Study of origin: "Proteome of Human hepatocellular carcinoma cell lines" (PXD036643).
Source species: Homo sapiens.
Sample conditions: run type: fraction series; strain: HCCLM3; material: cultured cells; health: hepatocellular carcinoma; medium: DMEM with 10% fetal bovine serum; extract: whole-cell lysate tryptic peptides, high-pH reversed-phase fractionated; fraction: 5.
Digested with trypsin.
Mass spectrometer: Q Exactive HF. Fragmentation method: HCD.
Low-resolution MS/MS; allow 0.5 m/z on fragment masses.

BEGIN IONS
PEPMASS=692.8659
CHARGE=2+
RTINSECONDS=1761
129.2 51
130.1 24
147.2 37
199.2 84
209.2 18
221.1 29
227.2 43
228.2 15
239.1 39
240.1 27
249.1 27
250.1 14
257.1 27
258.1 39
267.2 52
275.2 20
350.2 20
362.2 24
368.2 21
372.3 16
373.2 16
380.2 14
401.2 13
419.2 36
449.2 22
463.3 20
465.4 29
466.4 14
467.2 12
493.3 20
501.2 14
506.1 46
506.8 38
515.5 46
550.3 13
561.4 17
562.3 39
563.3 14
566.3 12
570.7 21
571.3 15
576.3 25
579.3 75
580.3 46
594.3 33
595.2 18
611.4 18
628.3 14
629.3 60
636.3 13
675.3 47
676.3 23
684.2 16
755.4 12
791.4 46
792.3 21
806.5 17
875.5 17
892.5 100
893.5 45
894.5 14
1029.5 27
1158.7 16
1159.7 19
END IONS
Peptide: ILEHTVLC(+57.02)GSQK - 99%
Chemical formula: C59H101N17O19S | Theoretical neutral mass: 1383.7180 Da | Precursor mass error: -0.6 ppm | Backbone bonds with an ion: 10 of 11
Fragment ions: y1-H2O (129.2); y1 (147.2); a2 (199.2); b2-H2O (209.2); b2 (227.2); y2-H2O (257.1); y2-NH3 (258.1); y2 (275.2); y3 (362.2); y4-H2O (401.2); y4 (419.2); b4 (493.3); y9^2 (515.5); a5 (566.3); b5-H2O (576.3); y5 (579.3); b5 (594.3); y11^2 (636.3); y6-NH3 or b6-H2O (675.3); y7 (791.4); y7+i (792.3); b7 (806.5); y8 (892.5); y8+i (893.5); y9 (1029.5); y10 (1158.7)